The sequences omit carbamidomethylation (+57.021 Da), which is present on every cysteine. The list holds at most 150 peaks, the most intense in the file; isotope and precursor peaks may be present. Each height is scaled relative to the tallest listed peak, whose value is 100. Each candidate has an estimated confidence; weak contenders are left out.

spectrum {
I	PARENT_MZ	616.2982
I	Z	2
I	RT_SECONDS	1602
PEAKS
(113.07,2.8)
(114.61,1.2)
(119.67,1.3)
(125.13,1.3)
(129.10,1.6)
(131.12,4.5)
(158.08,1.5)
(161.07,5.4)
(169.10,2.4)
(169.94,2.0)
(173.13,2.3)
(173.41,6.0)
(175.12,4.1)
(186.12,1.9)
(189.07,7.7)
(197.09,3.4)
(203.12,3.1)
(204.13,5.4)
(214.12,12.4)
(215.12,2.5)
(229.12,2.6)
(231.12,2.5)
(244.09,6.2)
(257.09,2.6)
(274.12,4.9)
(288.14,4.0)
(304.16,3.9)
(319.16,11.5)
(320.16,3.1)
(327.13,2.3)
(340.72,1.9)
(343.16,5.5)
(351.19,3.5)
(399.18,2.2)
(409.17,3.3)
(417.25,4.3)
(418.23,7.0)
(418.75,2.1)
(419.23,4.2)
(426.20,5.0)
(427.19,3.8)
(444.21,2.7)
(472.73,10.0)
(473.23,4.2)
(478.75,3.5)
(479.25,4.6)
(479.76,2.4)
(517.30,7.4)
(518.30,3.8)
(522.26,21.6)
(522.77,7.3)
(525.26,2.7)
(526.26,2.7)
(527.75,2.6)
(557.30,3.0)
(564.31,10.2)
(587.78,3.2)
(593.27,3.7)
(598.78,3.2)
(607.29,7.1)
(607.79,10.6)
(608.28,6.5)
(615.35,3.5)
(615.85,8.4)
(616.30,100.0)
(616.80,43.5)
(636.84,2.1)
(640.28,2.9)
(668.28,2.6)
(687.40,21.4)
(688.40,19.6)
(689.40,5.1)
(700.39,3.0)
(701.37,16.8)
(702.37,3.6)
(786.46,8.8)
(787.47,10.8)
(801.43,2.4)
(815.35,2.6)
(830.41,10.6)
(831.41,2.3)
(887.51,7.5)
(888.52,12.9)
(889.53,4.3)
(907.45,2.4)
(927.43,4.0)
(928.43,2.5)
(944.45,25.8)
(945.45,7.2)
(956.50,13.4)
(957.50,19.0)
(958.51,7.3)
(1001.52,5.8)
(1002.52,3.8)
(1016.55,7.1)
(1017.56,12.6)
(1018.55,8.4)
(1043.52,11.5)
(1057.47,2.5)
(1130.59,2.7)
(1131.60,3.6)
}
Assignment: GMVNEHFLER
Confidence in the match: very strong
Modified residues: none | Elemental formula: C53H82N16O16S | Mass error: +0.2 ppm | Share of listed intensity explained: 49% | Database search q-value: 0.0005 | Protein match: Hydroxypyruvate reductase (FEAC_28300, A0A0D8FQ46) | Residues: 198-207 | Taxon: Ferrimicrobium acidiphilum | Measured neutral mass: 1230.582 Da | Residues the ladder does not order: none
Marked peaks:
175.12 → y1
304.16 → y2
417.25 → y3
564.31 → y4
701.37 → y5
351.19 → y5++
830.41 → y6
944.45 → y7
472.73 → y7++
1043.52 → y8
522.26 → y8++
587.78 → y9++
189.07 → b2
288.14 → b3
668.28 → b6
815.35 → b7
1057.47 → b9
927.43 → y7-NH3
161.07 → a2
640.28 → a6
607.29 → precursor-H2O++
607.79 → precursor-NH3++
616.30 → precursor++
343.16 → int. VNE
473.23 → y7++ 13C
522.77 → y8++ 13C
616.80 → precursor++ 13C
702.37 → y5 13C
831.41 → y6 13C
928.43 → y7-NH3 13C
945.45 → y7 13C

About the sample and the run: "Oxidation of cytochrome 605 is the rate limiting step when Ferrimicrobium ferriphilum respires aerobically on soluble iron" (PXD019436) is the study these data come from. The sample was sourced from Ferrimicrobium acidiphilum DSM 19497. Protease: trypsin. For these measurements the instrument was Orbitrap Fusion and fragmentation was done by HCD.